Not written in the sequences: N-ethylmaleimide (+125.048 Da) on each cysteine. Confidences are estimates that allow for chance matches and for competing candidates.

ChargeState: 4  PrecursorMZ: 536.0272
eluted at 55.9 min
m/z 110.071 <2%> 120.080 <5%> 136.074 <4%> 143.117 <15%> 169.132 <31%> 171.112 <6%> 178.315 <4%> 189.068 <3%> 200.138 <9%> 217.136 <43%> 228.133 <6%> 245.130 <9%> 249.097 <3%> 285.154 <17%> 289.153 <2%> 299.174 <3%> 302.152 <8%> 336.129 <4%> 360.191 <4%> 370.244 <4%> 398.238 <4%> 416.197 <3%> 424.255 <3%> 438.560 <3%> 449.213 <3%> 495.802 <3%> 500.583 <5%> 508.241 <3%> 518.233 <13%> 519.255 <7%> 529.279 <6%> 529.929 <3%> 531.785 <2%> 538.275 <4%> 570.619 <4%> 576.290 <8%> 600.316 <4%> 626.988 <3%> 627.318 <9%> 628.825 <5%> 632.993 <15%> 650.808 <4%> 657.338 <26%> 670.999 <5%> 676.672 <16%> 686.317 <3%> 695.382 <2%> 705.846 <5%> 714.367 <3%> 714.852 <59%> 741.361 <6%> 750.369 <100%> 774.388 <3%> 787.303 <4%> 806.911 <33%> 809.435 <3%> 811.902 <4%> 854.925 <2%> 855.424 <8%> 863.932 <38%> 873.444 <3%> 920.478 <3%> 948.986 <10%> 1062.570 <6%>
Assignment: IMGLNLADGGHLTH(+15.99)GAYTRK
Est. probability: 0.70
Other contenders: anything else - 0.30
Observed mass: 2140.080 Da
Matched peaks: 695.38 -> y6+ | 1062.57 -> y9+ | 531.79 -> y9++ | 600.32 -> y10++ | 628.83 -> y11++ | 657.34 -> y12++ | 438.56 -> y12+++ | 714.85 -> y13++ | 750.37 -> y14++ | 500.58 -> y14+++ | 806.91 -> y15++ | 538.28 -> y15+++ | 863.93 -> y16++ | 576.29 -> y16+++ | 920.48 -> y17++ | 948.99 -> y18++ | 632.99 -> y18+++ | 676.67 -> y19+++ | 245.13 -> b2+ | 302.15 -> b3+ | 529.28 -> b5+ | 705.85 -> y13-H2O++ | 741.36 -> y14-H2O++ | 854.93 -> y16-H2O++ | 855.42 -> y16-NH3++ | 217.14 -> a2+ | 714.37 -> p+++ | 143.12 -> int GL-CO | 171.11 -> int GL | 189.07 -> int MG | 200.14 -> int LN-CO | 228.13 -> int LN | 285.15 -> int GLN | 398.24 -> int GLNL | 416.20 -> int MGLN | 110.07 -> imm(H) | 136.07 -> imm(Y)

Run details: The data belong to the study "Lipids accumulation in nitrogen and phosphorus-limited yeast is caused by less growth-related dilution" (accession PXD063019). Species in the dataset: Yarrowia lipolytica and Rhodotorula toruloides. The digest was prepared with trypsin. Acquired with HCD fragmentation.